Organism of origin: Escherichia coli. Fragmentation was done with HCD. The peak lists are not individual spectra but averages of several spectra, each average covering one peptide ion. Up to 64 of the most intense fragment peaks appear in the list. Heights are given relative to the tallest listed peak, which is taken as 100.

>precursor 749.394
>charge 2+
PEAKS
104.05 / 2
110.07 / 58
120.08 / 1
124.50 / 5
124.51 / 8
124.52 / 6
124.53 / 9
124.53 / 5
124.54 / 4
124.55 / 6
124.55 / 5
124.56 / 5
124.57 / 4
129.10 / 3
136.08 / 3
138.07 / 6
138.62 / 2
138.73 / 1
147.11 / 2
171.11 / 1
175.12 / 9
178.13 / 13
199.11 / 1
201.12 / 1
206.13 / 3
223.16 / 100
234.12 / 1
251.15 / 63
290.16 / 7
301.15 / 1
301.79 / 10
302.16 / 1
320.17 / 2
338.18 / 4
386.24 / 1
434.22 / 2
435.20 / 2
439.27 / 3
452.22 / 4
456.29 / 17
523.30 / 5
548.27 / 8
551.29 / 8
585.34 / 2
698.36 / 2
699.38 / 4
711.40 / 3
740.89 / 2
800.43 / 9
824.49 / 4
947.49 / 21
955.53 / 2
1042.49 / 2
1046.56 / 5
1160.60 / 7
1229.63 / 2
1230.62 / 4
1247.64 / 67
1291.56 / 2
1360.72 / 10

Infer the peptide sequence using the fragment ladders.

The neutral mass of the precursor (m/z 749.394, 2+) is 1496.773 Da.

The y-ion series, read from the C-terminus, with a start of 19.018 (water plus a proton):
y1 175.12: +156.10 = R
y? 456.29: +281.17 = a gap of unknown composition
y? 585.34: +129.05 = E
y? 699.38: +114.04 = N
y? 800.43: +101.05 = T
y? 947.49: +147.06 = F
y? 1046.56: +99.07 = V
y? 1160.60: +114.04 = N
y? 1247.64: +87.04 = S
y? 1360.72: +113.08 = L/I
Beyond the last y ion, up to the whole peptide (MH+): 137.06 = H

b ions read from the N-terminal end; the starting point is a proton (1.007):
b2 251.15: +250.14 = a gap, perhaps H + L/I
b3 338.18: +87.03 = S
b4 452.22: +114.04 = N
b5 551.29: +99.07 = V
b6 698.36: +147.07 = F
b? 1042.49: +344.13 = a gap of unknown composition

Result: HLSNVFTNE[281.17 Da]R, incomplete where a mass is shown. Any L could be I.

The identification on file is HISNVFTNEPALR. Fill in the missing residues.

281.17 = PAL (calculated 281.174)
Calculated mass 1496.774 Da; observed 1496.773 Da.

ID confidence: 0.99
Ion assignments:
- 110.07: imm H
- 120.08: imm F
- 175.12: y(1)+
- 201.12: internal IS
- 223.16: a(2)+
- 251.15: b(2)+
- 301.15: internal SNV
- 320.17: b(3)-H2O+
- 338.18: b(3)+
- 434.22: b(4)-H2O+
- 435.20: b(4)-NH3+
- 439.27: y(4)-NH3+
- 452.22: b(4)+
- 456.29: y(4)+
- 523.30: a(5)+
- 551.29: b(5)+
- 585.34: y(5)+
- 698.36: b(6)+
- 699.38: y(6)+
- 740.89: precursor-NH3++
- 800.43: y(7)+
- 947.49: y(8)+
- 1042.49: b(9)+
- 1046.56: y(9)+
- 1160.60: y(10)+
- 1229.63: y(11)-H2O+
- 1230.62: y(11)-NH3+
- 1247.64: y(11)+
- 1360.72: y(12)+